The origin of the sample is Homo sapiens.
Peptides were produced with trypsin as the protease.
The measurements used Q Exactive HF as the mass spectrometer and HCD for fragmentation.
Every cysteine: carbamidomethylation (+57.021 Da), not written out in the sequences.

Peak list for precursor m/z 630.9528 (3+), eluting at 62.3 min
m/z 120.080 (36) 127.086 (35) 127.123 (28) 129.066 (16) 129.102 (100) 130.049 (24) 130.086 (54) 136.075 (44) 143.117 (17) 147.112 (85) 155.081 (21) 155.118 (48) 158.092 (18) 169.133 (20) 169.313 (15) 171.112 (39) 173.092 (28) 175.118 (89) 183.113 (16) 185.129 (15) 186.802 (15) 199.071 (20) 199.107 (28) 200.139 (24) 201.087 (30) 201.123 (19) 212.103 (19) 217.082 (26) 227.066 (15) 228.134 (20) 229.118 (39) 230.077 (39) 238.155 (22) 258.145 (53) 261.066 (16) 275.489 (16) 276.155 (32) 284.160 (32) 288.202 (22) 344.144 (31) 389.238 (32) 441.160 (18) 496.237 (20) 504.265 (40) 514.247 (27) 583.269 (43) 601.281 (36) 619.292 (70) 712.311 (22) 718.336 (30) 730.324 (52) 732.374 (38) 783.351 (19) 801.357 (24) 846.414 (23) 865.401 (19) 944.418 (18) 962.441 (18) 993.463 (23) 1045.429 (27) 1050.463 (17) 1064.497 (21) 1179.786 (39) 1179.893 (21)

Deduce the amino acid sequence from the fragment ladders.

Since the precursor at m/z 630.9528 has charge 3+, its neutral mass is 1889.837 Da.

For the y series, read from the C-terminus and start from water plus a proton (19.018):
y1 147.112: +128.094 = K
y2 276.155: +129.043 = E
y3 389.238: +113.083 = L/I
y4 504.265: +115.027 = D
y5 619.292: +115.027 = D
y6 732.374: +113.082 = L/I
y7 846.414: +114.040 = N
Spacing between the final y ion and MH+: 1044.43 = a stretch of undetermined residues

With a proton (1.007) as the starting point, the b ladder from the N-terminus reads:
b1 155.118: +154.111 = K with the terminal +26.02
b2 284.160: +129.042 = E
b4 514.247: +230.087 = a gap that may be E + T (this step gives no order)
b5 601.281: +87.034 = S
b6 730.324: +129.043 = E
b7 801.357: +71.033 = A
b9 1045.429: +244.072 = a gap that may be D + E, or M(+15.99) + P (this step gives no order)

Combined: (+26.02)-KE[gap 230.087]SEA[gap 244.072]NLDDLEK. These steps give only the mass of each gap. Each L may be isoleucine.

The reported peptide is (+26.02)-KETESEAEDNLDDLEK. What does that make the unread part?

230.087: TE, 230.090 by calculation
244.072: ED, 244.070 by calculation
Whole peptide: calculated 1889.838 Da, measured 1889.837.

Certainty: high, 90%
Fragment matches: 127.12 -> a1 | 129.10 -> y1-H2O | 130.09 -> y1-NH3 | 147.11 -> y1 | 155.12 -> b1 | 173.09 -> internal-EA-CO | 199.07 -> internal-ES-H2O | 200.14 -> internal-NL-CO | 201.09 -> internal-EA | 201.12 -> internal-LD-CO | 217.08 -> internal-ES | 228.13 -> internal-NL | 229.12 -> internal-LD | 230.08 -> internal-DN | 258.15 -> y2-H2O | 276.16 -> y2 | 284.16 -> b2 | 344.14 -> internal-LDD | 389.24 -> y3 | 496.24 -> b4-H2O | 504.27 -> y4 | 514.25 -> b4 | 583.27 -> b5-H2O | 601.28 -> b5 | 619.29 -> y5 | 712.31 -> b6-H2O | 730.32 -> b6 | 732.37 -> y6 | 783.35 -> b7-H2O | 801.36 -> b7 | 846.41 -> y7 | 944.42 -> y8-NH3 | 1045.43 -> b9